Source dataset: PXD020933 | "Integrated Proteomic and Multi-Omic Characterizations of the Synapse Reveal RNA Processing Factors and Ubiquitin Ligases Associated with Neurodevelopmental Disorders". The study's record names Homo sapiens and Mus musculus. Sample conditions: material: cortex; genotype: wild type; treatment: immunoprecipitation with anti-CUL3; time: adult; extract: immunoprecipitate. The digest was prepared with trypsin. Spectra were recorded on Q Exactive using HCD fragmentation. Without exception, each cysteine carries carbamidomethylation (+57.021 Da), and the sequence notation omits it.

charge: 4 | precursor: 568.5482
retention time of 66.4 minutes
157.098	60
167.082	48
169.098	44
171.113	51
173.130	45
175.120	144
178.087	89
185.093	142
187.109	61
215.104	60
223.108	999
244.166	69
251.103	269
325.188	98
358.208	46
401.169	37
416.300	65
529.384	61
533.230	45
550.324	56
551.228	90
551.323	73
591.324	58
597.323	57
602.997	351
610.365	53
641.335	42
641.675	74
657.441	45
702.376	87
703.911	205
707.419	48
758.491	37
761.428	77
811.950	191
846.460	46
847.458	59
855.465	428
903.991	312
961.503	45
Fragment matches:
175.12 y1
416.30 y3
529.38 y4
657.44 y5
758.49 y6
703.91 y11^2
761.43 y12^2
811.95 y13^2
855.47 y14^2
903.99 y15^2
603.00 y15^3
961.50 y16^2
641.34 y16^3
251.10 b2
846.46 y14-18^2
223.11 a2
157.10 internal PS-28
167.08 internal PS-18
185.09 internal PS
187.11 internal VD-28
215.10 internal VD
401.17 internal DPST
641.68 y16^3 M+1
First choice: SYVDPSTDERLSYTQLLKR (prob. 99%)
Theoretical neutral mass: 2270.1543 Da; Matched intensity: 78%; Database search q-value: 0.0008; Precursor neutral mass: 2270.164 Da; Residues whose order the peaks leave open: S1-Y2, E9-Y13, L17-K18